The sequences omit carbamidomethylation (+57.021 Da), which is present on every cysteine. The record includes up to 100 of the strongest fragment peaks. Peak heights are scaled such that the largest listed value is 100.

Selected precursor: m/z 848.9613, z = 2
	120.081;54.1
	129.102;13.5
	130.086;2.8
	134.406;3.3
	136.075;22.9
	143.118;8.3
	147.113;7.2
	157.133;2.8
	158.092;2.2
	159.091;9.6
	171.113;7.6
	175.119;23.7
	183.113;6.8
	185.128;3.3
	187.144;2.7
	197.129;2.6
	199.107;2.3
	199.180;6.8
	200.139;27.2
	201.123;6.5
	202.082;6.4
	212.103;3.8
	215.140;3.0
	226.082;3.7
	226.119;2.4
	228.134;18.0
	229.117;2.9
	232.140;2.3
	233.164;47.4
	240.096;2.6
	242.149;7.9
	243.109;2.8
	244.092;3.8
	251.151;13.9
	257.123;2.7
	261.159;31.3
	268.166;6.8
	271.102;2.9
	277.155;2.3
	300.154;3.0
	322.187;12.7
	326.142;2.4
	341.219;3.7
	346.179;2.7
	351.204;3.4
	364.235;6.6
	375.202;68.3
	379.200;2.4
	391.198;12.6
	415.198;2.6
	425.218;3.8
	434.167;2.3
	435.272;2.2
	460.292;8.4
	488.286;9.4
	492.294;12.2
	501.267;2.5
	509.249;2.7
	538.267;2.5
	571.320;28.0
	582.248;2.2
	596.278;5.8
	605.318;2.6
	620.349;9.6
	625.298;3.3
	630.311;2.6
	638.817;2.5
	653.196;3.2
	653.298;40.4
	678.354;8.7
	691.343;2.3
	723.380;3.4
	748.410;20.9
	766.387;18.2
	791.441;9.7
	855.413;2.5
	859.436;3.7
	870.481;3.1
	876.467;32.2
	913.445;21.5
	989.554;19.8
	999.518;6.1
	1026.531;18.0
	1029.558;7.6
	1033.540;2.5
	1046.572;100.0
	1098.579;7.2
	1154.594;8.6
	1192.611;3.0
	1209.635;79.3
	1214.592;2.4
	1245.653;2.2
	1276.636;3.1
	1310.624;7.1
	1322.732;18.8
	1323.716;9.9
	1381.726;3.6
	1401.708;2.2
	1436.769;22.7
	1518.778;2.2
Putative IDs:
#1 FINLYGLQQQGIFR 99%
Formula: C80H121N21O20 | Monoisotopic mass: 1695.9097 Da | Bonds covered: 12 of 13 | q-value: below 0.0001 | Protein's organism: Mus musculus | Order not shown by the fragments: F1-I2
Ion assignments:
- y1, 175.119
- y2, 322.187
- y3, 435.272
- y4, 492.294
- y5, 620.349
- y6, 748.410
- y7, 876.467
- y8, 989.554
- y9, 1046.572
- y10, 1209.635
- y10(2+), 605.318
- y11, 1322.732
- y12, 1436.769
- b2, 261.159
- b3, 375.202
- b4, 488.286
- y1-NH3, 158.092
- y7-NH3, 859.436
- y9-NH3, 1029.558
- y10-NH3, 1192.611
- b6-NH3, 691.343
- a2, 233.164
- a4, 460.292
- internal GL-CO, 143.118
- internal GL, 171.113
- internal IN-CO, 200.139
- internal IN, 228.134
- internal LQ, 242.149
- internal QQ, 257.123
- internal LY, 277.155
- internal INL, 341.219
- internal NLY, 391.198
- imm F, 120.081
- imm Y, 136.075

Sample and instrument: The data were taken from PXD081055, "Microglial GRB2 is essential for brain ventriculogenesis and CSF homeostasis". Taxonomy: Mus musculus. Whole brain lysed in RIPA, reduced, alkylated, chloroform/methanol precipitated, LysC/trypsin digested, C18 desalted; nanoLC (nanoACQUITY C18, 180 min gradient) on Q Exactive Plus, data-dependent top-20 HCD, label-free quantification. Digestion enzyme: trypsin. Fragmentation was carried out by HCD, with Q Exactive Plus as the instrument.